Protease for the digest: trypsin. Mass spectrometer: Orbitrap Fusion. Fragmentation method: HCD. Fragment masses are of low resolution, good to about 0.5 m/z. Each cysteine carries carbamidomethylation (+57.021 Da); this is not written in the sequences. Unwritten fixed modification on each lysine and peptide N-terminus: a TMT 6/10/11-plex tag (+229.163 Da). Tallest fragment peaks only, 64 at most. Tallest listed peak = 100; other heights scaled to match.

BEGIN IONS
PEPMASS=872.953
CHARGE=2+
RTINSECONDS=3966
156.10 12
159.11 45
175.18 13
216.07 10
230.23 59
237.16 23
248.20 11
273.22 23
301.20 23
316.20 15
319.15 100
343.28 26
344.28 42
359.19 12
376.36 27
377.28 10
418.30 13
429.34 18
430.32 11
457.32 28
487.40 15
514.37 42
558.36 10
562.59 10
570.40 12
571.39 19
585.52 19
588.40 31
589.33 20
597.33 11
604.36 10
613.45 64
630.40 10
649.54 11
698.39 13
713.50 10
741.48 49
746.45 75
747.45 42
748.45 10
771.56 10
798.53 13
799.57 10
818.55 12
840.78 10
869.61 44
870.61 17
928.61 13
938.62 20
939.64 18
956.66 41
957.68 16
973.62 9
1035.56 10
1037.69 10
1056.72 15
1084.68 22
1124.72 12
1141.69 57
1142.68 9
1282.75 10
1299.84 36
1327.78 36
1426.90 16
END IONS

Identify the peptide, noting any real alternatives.
NLGVQQSQGWVHY [near certain, 99%]

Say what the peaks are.
mz,ion
159.11,imm W
301.20,y2-H2O
316.20,a1
319.15,y2
344.28,b1
418.30,y3
429.34,a2
457.32,b2
514.37,b3
585.52,a4
604.36,y4
613.45,b4
713.50,a5
741.48,b5
869.61,b6
870.61,b6 isotope
928.61,a7
938.62,b7-H2O
956.66,b7
957.68,b7 isotope
1084.68,b8
1124.72,b9-NH3
1141.69,b9
1142.68,b9 isotope
1327.78,b10
1426.90,b11

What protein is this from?
Cyclin-dependent kinases regulatory subunit 1 (CKS1B, P61024), residues 45 to 57.

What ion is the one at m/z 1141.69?
It is b9 at m/z 1141.69: the first 9 residues (NLGVQQSQG), charge 1+.